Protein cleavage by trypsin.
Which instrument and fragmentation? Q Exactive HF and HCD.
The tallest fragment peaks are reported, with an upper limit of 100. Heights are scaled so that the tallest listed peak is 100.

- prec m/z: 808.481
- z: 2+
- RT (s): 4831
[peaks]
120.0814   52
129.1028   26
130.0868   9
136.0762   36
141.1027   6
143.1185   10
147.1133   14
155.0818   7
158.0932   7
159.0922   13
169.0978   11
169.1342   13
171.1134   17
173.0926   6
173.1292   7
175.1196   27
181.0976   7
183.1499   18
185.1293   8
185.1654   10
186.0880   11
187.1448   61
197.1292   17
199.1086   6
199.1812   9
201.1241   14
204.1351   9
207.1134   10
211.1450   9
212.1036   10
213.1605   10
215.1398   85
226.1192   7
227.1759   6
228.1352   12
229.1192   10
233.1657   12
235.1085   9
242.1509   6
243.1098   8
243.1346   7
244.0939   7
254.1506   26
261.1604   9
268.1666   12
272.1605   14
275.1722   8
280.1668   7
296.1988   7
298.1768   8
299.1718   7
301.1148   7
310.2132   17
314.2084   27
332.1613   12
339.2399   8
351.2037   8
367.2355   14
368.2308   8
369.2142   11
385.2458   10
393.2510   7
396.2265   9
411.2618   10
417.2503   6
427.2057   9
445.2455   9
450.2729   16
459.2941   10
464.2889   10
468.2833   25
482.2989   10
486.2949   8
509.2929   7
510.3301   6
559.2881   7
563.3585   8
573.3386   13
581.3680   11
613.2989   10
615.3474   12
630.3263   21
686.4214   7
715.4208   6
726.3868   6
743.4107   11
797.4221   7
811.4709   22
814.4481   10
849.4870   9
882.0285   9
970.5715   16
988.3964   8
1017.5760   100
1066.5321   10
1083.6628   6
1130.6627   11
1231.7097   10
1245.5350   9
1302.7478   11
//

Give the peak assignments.
y1-H2O 129.1028, y1-NH3 130.0868, immonium Y 136.0762, y1 147.1133, a2 187.1448, b2-H2O 197.1292, y2 204.1351, b2 215.1398, int. LAG 242.1509, int. VAT-H2O 254.1506, int. VAT 272.1605, y3 275.1722, b3-H2O 296.1988, int. LNA 299.1718, b3 314.2084, int. PAY 332.1613, b4-H2O 367.2355, b4 385.2458, int. LPAY 445.2455, y5 459.2941, b5-H2O 468.2833, b5 486.2949, y10^2 509.2929, int. PAYLN 559.2881, y6 573.3386, b6-H2O 581.3680, int. PAYLNA 630.3263, y7 686.4214, y8 849.4870, y10 1017.5760, y11 1130.6627, y12 1231.7097, y13 1302.7478

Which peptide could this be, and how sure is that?
TLVATLPAYLNALAGK
Probability correct: 99%

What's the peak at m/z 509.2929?
The peak at m/z 509.2929 belongs to y10^2, i.e. the last 10 residues (PAYLNALAGK), charge 2+.

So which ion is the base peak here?
The identity of the m/z 1017.5760 peak is y10: the last 10 residues (PAYLNALAGK), charge 1+.